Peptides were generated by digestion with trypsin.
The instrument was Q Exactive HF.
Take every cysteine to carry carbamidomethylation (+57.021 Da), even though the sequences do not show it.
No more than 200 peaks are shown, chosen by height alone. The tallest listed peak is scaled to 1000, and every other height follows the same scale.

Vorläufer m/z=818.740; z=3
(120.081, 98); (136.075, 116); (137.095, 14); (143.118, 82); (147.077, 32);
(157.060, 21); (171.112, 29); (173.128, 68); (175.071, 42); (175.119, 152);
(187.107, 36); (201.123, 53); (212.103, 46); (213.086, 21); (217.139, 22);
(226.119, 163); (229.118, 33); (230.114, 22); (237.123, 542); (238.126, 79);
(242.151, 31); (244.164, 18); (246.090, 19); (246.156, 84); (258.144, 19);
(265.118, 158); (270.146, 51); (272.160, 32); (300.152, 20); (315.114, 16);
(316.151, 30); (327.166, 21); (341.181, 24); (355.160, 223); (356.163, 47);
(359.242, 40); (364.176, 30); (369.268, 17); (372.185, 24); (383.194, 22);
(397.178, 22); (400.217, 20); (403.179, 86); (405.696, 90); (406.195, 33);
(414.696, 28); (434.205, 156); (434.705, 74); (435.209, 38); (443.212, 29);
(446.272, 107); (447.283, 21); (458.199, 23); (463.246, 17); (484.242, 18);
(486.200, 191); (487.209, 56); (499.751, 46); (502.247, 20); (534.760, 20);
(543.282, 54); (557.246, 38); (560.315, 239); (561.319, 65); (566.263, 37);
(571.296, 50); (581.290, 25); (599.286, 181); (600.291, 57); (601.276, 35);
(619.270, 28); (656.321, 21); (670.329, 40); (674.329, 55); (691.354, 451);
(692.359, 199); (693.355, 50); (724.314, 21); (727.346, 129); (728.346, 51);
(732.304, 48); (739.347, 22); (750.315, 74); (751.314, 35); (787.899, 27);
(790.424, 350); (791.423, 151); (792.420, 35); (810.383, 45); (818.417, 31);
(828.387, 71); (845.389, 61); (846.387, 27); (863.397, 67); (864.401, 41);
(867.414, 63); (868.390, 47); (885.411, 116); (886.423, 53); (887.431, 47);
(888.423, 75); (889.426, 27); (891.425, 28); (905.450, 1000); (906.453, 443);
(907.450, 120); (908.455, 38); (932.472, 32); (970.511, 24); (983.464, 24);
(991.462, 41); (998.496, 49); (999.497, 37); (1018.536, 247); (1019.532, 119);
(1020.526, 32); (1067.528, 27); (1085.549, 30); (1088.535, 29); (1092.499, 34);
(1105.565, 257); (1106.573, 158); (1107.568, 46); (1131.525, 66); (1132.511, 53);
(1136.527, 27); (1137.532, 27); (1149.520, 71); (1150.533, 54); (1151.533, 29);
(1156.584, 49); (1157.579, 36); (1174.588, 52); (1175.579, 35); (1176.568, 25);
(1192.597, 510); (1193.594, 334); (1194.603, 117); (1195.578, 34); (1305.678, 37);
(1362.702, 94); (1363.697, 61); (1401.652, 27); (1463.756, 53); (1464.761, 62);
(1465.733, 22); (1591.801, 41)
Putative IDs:
  TYPQEMIQTGISSIDVMNSIAR, 0.99
PTMs: none
Monoisotopic mass: 2453.1930 Da
Cleavages seen: 18 of 21
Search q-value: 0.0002
Precursor neutral mass: 2453.198 Da
Stretches of unproven order: T1-Y2, P3-E5
Assignments: [(136.075, "imm. Y"), (143.118, "int. GI-CO"), (147.077, "int. SS-CO"), (157.060, "int. SS-H2O"), (171.112, "int. GI"), (173.128, "int. IS-CO"), (175.071, "int. SS"), (175.119, "y1+"), (201.123, "int. IS"), (212.103, "int. QT-H2O"), (226.119, "int. PQ"), (229.118, "int. ID"), (230.114, "int. QT"), (237.123, "a2+"), (238.126, "a2+ isotope"), (242.151, "int. IQ"), (246.090, "int. MN"), (246.156, "y2+"), (258.144, "int. GIS"), (265.118, "b2+"), (272.160, "int. TGI"), (316.151, "int. SID"), (355.160, "int. PQE"), (356.163, "int. PQE isotope"), (359.242, "y3+"), (400.217, "int. IQTG"), (403.179, "int. SSID"), (446.272, "y4+"), (486.200, "int. PQEM"), (543.282, "y5-NH3+"), (560.315, "y5+"), (561.319, "y5+ isotope"), (599.286, "int. PQEMI"), (600.291, "int. PQEMI isotope"), (619.270, "b5+"), (674.329, "y6-NH3+"), (691.354, "y6+"), (692.359, "y6+ isotope"), (727.346, "int. PQEMIQ"), (728.346, "int. PQEMIQ isotope"), (732.304, "b6-H2O+"), (750.315, "b6+"), (751.314, "b6+ isotope"), (787.899, "y15-NH3++"), (790.424, "y7+"), (791.423, "y7+ isotope"), (792.420, "y7+ 2nd isotope"), (845.389, "b7-H2O+"), (846.387, "b7-H2O+ isotope"), (863.397, "b7+"), (864.401, "b7+ isotope"), (888.423, "y8-NH3+"), (889.426, "y8-NH3+ isotope"), (905.450, "y8+"), (906.453, "y8+ isotope"), (907.450, "y8+ 2nd isotope"), (908.455, "y8+ 3rd isotope"), (991.462, "b8+"), (1018.536, "y9+"), (1019.532, "y9+ isotope"), (1020.526, "y9+ 2nd isotope"), (1088.535, "y10-NH3+"), (1092.499, "b9+"), (1105.565, "y10+"), (1106.573, "y10+ isotope"), (1107.568, "y10+ 2nd isotope"), (1131.525, "b10-H2O+"), (1149.520, "b10+"), (1150.533, "b10+ isotope"), (1151.533, "b10+ 2nd isotope"), (1174.588, "y11-H2O+"), (1192.597, "y11+"), (1193.594, "y11+ isotope"), (1194.603, "y11+ 2nd isotope"), (1305.678, "y12+"), (1362.702, "y13+"), (1363.697, "y13+ isotope"), (1463.756, "y14+"), (1464.761, "y14+ isotope"), (1591.801, "y15+")]